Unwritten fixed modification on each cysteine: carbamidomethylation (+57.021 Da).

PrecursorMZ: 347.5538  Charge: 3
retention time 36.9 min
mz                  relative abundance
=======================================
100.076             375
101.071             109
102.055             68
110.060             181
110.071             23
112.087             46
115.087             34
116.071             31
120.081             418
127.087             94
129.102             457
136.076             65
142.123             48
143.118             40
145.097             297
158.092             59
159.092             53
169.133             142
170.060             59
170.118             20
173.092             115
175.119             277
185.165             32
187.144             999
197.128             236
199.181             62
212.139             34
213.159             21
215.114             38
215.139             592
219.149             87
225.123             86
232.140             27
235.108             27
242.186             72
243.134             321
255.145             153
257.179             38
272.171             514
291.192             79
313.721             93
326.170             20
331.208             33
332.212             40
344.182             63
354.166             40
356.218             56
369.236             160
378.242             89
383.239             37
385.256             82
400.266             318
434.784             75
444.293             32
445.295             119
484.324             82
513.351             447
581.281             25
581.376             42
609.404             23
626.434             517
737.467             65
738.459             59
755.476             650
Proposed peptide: ATIELLKPR 99%
Mods: none; Precursor error: +0.6 ppm; Explained intensity: 68%; Protein's organism: Synechococcus elongatus; Order not fixed by the main ion series: A1-T2
Marked peaks:
* 175.119 = y1
* 272.171 = y2
* 400.266 = y3
* 513.351 = y4
* 257.179 = y4++
* 626.434 = y5
* 313.721 = y5++
* 755.476 = y6
* 378.242 = y6++
* 434.784 = y7++
* 173.092 = b2
* 158.092 = y1-NH3
* 255.145 = y2-NH3
* 383.239 = y3-NH3
* 609.404 = y5-NH3
* 737.467 = y6-H2O
* 369.236 = y6-H2O++
* 145.097 = a2
* 187.144 = internal TI-CO
* 197.128 = internal TI-H2O
* 215.139 = internal TI
* 225.123 = internal IE-H2O
* 242.186 = internal LK
* 243.134 = internal IE
* 326.170 = internal TIE-H2O
* 344.182 = internal TIE
* 356.218 = internal IEL
* 102.055 = immonium E
* 112.087 = immonium R-NH3

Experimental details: This one is from Synechococcus elongatus PCC 7942 = FACHB-805. Sample details: strain: PCC 7942; material: isolated thylakoid membranes; genotype: wild type; medium: BG11; treatment: growth light (40 µmol photons m-2 s-1); time: 14 days. Digestion protease: trypsin. Analysis was carried out on Q Exactive.